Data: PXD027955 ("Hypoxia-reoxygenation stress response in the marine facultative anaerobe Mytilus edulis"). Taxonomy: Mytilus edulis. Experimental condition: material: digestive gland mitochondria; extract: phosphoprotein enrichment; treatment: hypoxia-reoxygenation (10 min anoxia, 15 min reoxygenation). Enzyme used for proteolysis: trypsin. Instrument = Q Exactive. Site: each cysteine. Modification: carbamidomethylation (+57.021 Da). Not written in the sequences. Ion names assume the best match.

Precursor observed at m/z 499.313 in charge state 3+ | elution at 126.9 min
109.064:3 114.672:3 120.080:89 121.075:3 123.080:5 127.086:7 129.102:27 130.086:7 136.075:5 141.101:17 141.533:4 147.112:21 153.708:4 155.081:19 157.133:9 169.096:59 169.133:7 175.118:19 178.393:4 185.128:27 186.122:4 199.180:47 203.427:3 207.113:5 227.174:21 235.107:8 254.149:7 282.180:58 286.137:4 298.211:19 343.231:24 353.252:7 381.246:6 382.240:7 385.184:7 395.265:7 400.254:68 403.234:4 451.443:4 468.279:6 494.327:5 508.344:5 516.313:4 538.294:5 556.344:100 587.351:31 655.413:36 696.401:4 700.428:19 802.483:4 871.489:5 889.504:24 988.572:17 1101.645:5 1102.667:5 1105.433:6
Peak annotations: {"y1": 147.112, "y3": 343.231, "y4": 400.254, "y6": 556.344, "y7": 655.413, "y8": 802.483, "y9": 889.504, "y10": 988.572, "y11": 1101.645, "b2": 227.174, "b4": 395.265, "b5": 508.344, "y1-H2O": 129.102, "y1-NH3": 130.086, "y9-H2O": 871.489, "a2": 199.180, "int. GP-CO": 127.086, "int. PA-CO": 141.101, "int. GP": 155.081, "int. AL-CO": 157.133, "int. PA": 169.096, "int. AL": 185.128, "int. SF-CO": 207.113, "int. SF": 235.107, "int. VGP": 254.149, "int. LPA": 282.180, "int. PALV": 381.246, "int. FVGV": 403.234, "int. PALVS": 468.279, "immonium F": 120.080}
Peptide: ILPALVSFVGVGPVK (secure)
Monoisotopic mass: 1494.9174 Da | Explained intensity: 79% | Bond coverage: 10 of 14 | Residues whose order the peaks leave open: P3-A4, G10-V11, P13-V14